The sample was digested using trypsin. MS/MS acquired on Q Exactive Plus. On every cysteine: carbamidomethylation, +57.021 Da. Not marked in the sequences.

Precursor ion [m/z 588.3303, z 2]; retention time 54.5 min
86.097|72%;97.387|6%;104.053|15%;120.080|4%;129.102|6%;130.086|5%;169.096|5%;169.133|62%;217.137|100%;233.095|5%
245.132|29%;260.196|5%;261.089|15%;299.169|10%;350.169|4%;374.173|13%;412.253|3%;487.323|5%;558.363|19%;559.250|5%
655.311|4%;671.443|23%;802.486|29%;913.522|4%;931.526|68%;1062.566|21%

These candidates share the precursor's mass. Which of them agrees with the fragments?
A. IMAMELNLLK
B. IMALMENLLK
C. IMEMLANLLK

Option C, IMEMLANLLK. Count the b and y ions that match: 5 for A, 5 for B and 9 for C.

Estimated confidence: 99%
Peak annotations: 86.097: immonium L/I | 104.053: immonium M | 129.102: y1-H2O | 130.086: y1-NH3 | 217.137: a2 | 233.095: int. ME-CO | 245.132: b2 | 260.196: y2 | 261.089: int. ME | 299.169: int. LAN | 374.173: b3 | 412.253: int. LANL | 487.323: y4 | 558.363: y5 | 671.443: y6 | 802.486: y7 | 913.522: y8-H2O | 931.526: y8 | 1062.566: y9